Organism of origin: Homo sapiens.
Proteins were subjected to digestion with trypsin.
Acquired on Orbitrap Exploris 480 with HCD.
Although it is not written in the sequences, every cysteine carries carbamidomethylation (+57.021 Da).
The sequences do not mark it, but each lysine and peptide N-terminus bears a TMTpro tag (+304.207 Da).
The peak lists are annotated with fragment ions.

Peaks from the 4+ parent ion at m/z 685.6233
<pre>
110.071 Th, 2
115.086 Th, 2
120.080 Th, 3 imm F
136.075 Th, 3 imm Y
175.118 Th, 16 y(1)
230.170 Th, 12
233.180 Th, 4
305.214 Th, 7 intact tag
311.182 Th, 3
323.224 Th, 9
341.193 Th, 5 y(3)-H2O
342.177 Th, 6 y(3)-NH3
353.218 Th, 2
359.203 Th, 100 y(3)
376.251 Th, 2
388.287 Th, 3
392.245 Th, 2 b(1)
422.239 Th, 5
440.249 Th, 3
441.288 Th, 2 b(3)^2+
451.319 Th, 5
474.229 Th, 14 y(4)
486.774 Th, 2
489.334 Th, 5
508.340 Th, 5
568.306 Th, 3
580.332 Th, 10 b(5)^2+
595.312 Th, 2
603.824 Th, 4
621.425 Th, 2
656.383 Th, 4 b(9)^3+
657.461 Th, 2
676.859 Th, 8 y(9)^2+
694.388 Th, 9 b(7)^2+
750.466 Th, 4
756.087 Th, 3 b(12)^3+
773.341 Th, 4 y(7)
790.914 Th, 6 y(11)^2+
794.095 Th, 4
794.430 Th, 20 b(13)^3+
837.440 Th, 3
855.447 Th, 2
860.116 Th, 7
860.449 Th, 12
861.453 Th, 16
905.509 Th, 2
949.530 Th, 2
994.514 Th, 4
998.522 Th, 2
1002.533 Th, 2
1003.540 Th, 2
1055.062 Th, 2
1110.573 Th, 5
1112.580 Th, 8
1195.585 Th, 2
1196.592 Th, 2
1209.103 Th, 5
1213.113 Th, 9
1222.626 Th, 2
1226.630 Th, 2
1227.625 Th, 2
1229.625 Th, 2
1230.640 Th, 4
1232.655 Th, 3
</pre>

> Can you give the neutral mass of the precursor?
In daltons, 2738.464, from (m/z − 1.00728) × 4.

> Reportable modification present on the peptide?
No, none to report.

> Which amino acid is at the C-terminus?
R, arginine.

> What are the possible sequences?
SGKYDLDFKSPDDPSR
Confidence: 99%